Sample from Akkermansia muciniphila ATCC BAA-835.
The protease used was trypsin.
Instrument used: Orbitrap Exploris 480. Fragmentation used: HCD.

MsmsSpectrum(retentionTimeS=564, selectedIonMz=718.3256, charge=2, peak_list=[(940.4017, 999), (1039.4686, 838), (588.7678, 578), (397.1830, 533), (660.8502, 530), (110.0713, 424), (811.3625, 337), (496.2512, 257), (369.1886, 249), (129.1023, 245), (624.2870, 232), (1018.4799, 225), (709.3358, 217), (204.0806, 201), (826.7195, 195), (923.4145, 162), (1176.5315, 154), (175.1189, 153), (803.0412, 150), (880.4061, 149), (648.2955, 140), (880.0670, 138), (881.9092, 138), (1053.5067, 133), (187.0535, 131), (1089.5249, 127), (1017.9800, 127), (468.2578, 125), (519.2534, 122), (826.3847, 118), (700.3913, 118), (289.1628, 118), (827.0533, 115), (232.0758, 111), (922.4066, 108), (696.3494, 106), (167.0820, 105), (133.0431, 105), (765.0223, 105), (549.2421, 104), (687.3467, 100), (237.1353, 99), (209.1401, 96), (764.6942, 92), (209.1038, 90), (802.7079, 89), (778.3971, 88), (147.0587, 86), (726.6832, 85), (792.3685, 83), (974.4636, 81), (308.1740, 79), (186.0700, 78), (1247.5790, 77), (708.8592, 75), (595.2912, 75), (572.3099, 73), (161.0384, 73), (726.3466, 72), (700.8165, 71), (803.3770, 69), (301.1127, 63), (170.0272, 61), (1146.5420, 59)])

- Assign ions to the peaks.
  y1 +R 175.12, y2 +N 289.16, y4 +TE 519.25, y5 +E 648.30, y6 +Y 811.36, y7 +E 940.40, y8 +V 1039.47, y9 +H 1176.53, y9++ 588.77, y10 +A 1247.58, y10++ 624.29, b4 397.18, b5 +V 496.25, a4 369.19, a5 468.26, int. AH 209.10, int. HV-CO 209.14, int. HV 237.14, int. AHV 308.17, H immonium 110.07

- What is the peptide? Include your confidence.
  * STAHVEYETENR, high, 99%

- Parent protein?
  Elongation factor Tu (tuf, B2UQY9), residues 64 to 75.

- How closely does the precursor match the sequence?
  The theoretical value, m/z 718.3260, yields a relative error of -0.6 ppm.

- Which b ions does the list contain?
  b4 and b5.